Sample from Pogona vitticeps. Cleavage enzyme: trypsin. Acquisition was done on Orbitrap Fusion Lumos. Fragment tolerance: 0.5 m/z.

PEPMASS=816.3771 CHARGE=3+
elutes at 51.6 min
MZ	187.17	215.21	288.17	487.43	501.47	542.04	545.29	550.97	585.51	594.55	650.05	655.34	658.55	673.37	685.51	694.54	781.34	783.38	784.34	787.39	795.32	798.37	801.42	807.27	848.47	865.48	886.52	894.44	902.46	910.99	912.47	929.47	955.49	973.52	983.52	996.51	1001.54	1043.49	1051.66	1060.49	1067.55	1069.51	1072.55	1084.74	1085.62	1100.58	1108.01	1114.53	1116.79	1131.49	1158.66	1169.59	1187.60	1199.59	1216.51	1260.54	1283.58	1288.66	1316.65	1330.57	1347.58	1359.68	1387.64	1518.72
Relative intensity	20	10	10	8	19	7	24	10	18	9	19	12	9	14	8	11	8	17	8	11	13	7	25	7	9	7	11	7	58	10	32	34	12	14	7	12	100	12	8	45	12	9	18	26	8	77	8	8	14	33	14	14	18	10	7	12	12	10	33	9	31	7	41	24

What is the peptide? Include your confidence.
* TIETRDGEVVSEAMQQQHEM(ox)L, 0.99

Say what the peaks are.
* 545.29 = y4
* 673.37 = y5
* 801.42 = y6
* 929.47 = y7
* 1060.49 = y8
* 1131.49 = y9
* 1260.54 = y10
* 1347.58 = y11
* 215.21 = b2
* 902.46 = b8
* 1001.54 = b9
* 501.47 = b9++
* 1100.58 = b10
* 550.97 = b10++
* 1187.60 = b11
* 594.55 = b11++
* 1316.65 = b12
* 1387.64 = b13
* 694.54 = b13++
* 1518.72 = b14
* 1158.66 = b20++
* 655.34 = y5-H2O
* 783.38 = y6-H2O
* 1114.53 = y9-NH3
* 1330.57 = y11-NH3
* 1108.01 = y19-H2O++
* 983.52 = b9-H2O
* 542.04 = b10-H2O++
* 1169.59 = b11-H2O
* 585.51 = b11-H2O++
* 650.05 = b12-H2O++
* 685.51 = b13-H2O++
* 187.17 = a2
* 973.52 = a9
* 1359.68 = a13
* 1043.49 = y8-NH3 or y18-H2O++

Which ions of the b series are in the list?
b2, b8, b9, b10, b11, b12, b13, b14 and b20.

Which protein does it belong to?
Desmin (DES, A0A6J0THG0), residues 442 to 462.